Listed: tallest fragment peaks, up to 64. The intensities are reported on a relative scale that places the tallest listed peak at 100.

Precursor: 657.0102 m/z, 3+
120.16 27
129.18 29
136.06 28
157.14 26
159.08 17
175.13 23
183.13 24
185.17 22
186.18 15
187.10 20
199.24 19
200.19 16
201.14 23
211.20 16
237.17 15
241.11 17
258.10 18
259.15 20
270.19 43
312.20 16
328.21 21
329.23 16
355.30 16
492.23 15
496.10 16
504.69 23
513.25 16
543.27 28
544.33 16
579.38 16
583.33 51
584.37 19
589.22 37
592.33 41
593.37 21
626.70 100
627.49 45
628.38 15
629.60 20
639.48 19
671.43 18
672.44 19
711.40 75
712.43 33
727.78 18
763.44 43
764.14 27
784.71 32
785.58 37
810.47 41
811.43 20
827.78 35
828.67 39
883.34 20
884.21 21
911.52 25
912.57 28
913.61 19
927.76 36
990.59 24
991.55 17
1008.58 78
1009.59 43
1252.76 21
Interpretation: VGLITYANEPTVQFNFR
How sure: 0.99
Elemental formula: C91H137N23O26 | Calculated mass: 1968.0105 Da | Error: -0.9 ppm | Matched intensity: 42% | Backbone bonds with an ion: 9 of 16 | From protein: Uncharacterized protein (A0A913YK56) | Position in protein: 6836-6852 | Organism: Exaiptasia diaphana | Observed mass: 1968.009 Da | Residues the ladder does not order: V1-G2, I4-A7, N8-E9, F14-F16
Assignments:
- 175.13: y1
- 583.33: y4
- 711.40: y5
- 810.47: y6
- 911.52: y7
- 1008.58: y8
- 504.69: y8^2+
- 626.70: y10^2+
- 157.14: b2
- 270.19: b3
- 990.59: y8-H2O
- 129.18: a2
- 355.30: a4
- 120.16: F immonium
- 136.06: Y immonium
- 584.37: y4 13C
- 712.43: y5 13C
- 811.43: y6 13C
- 991.55: y8-H2O 13C
- 1009.59: y8 13C

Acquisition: Taxon: Exaiptasia diaphana. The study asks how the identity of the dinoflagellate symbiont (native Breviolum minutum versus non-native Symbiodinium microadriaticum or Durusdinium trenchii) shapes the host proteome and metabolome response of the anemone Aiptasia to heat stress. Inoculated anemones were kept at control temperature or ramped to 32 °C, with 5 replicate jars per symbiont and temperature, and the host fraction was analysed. Conditions of this sample: material: host tissue fraction (symbionts removed). enzyme=trypsin. Mass spectrometer Orbitrap Fusion Lumos, fragmentation HCD. Fragments were measured at unit resolution, so match them within 0.5 m/z.